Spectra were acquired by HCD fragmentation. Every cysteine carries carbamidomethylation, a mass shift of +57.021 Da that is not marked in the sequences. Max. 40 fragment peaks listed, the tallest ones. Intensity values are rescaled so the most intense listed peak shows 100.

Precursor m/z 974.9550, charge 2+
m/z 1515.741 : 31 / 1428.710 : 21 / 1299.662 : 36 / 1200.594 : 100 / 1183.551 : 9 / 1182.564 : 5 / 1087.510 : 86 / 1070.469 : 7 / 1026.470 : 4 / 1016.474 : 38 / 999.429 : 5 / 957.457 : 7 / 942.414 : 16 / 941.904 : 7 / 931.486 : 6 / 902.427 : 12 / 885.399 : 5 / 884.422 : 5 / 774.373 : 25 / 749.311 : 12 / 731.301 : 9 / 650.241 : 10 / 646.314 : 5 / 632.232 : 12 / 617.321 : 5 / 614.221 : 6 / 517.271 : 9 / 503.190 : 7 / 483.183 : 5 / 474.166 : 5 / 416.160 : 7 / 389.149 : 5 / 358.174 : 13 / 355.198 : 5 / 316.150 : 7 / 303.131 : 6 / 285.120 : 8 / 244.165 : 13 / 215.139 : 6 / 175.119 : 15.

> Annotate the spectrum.
| m/z | ion |
|---|---|
| 1200.594 | y11 |
| 1087.510 | y10 |
| 1016.474 | y9 |
| 1299.662 | y12 |
| 1515.741 | y14 |
| 774.373 | y7 |
| 1428.710 | y13 |
| 175.119 | y1 |
| 749.311 | b8 |
| 902.427 | y8 |
| 632.232 | b7-H2O |
| 650.241 | b7 |
| 731.301 | b8-H2O |
| 517.271 | y4 |
| 285.120 | b4-H2O |
| 416.160 | b5-H2O |
| 316.150 | int. SEV |
| 503.190 | b6-H2O |
| 303.131 | b4 |
| 646.314 | y5 |
| 885.399 | y8-NH3 |
| 884.422 | y8-H2O |

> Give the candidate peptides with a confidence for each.
TGSGMSEVIANQGAENVER (confidence 0.99)